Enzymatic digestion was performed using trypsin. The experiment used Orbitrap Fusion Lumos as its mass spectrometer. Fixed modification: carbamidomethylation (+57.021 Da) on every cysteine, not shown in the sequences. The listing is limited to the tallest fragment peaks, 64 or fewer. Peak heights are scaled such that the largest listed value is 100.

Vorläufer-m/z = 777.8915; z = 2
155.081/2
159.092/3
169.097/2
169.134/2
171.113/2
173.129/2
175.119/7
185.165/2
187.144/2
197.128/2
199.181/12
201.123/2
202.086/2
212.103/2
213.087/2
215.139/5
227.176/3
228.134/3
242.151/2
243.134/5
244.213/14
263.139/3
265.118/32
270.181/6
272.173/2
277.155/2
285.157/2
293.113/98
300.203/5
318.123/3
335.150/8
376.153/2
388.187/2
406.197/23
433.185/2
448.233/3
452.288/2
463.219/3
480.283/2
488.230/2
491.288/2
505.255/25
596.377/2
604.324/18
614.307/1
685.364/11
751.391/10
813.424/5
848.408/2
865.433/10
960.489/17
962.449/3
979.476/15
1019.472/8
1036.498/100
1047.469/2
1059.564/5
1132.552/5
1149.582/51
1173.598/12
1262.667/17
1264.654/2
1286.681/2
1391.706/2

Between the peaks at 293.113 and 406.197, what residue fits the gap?
A residue mass of 113.084, that of leucine or isoleucine (L/I), matches the observed gap of 113.084.

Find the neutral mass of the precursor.
Take the m/z, subtract 1.00728, multiply what remains by 2, and you get 1553.768 Da.

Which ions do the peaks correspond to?
175.119	y(1)
335.150	y(2)
448.233	y(3)
505.255	y(4)
604.324	y(5)
751.391	y(6)
865.433	y(7)
979.476	y(8)
1036.498	y(9)
1149.582	y(10)
1262.667	y(11)
1391.706	y(12)
293.113	b(2)
406.197	b(3)
318.123	y(2)-NH3
488.230	y(4)-NH3
848.408	y(7)-NH3
962.449	y(8)-NH3
1019.472	y(9)-NH3
1132.552	y(10)-NH3
388.187	b(3)-H2O
265.118	a(2)
171.113	int IG
199.181	int II-CO
215.139	int EI-CO
227.176	int II
243.134	int EI
285.157	int IGN
433.185	int GNNF

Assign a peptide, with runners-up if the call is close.
1. YEIIGNNFVGLCR (confidence 0.99)
Likely co-fragmented peptide: VGIINVFQPQSTPR (2+, m/z 778.43): b(3) 270.181, y(2) 272.173, b(6) 596.377, y(6) 685.364, y(7) 813.424, y(8) 960.489, y(9) 1059.564, y(10) 1173.598, y(11) 1286.681